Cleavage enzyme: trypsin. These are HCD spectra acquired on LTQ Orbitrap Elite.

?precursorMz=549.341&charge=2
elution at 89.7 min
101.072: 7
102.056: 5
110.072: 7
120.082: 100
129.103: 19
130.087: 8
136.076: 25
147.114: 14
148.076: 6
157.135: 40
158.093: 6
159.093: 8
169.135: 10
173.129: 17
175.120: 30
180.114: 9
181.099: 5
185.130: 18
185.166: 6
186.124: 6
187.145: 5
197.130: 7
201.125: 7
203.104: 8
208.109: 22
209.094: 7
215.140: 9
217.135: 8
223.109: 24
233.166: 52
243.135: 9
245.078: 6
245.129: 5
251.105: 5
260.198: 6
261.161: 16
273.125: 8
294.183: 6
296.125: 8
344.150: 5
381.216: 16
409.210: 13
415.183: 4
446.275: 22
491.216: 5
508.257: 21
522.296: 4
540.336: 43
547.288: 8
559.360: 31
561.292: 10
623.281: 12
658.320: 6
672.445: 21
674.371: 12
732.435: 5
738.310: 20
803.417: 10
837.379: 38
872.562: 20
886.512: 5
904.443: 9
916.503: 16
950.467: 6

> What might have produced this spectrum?
QPSLLLGTIR (prob. 99%)

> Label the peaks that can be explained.
101.072 -> a1, 158.093 -> y1-NH3, 175.120 -> y1, 208.109 -> b2-H2O, 209.094 -> b2-NH3, 296.125 -> b3-NH3, 409.210 -> b4-NH3, 446.275 -> y4, 522.296 -> b5-NH3, 540.336 -> precursor-H2O^2, 559.360 -> y5, 672.445 -> y6, 872.562 -> y8
Probably co-isolated: FLVDDFGER/2 at m/z 549.27, with 261.161 -> b2, 508.257 -> y4, 623.281 -> y5, 738.310 -> y6, 837.379 -> y7, 950.467 -> y8